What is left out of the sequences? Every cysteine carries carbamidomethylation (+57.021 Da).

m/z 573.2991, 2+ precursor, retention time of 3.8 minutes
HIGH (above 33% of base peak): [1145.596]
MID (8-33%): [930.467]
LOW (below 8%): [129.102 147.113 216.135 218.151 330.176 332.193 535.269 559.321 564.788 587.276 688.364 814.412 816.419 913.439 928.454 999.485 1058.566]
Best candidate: SKNQENINAK, 0.99
Chemical formula: C46H80N16O18
Theoretical neutral mass: 1144.5836 Da
Explained intensity: 99%
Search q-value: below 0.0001
Measured neutral mass: 1144.584 Da
Stretches of unproven order: N6-I7
Peak annotations: 129.10 y_1-18, 147.11 y_1, 216.14 b_2, 218.15 y_2, 330.18 b_3, 332.19 y_3, 559.32 y_5, 564.79 precursor-17(2+), 587.28 b_5, 688.36 y_6, 814.41 b_7, 816.42 y_7, 913.44 y_8-17, 928.45 b_8, 930.47 y_8, 999.49 b_9, 1058.57 y_9, 1145.60 precursor

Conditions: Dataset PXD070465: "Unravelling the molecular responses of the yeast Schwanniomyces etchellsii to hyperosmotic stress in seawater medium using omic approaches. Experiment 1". Experimental condition: organism: Schwanniomyces etchellsii; strain: CECT 11406; material: yeast cells. The peptides come from proteins digested with trypsin. Data were collected on TripleTOF 6600+.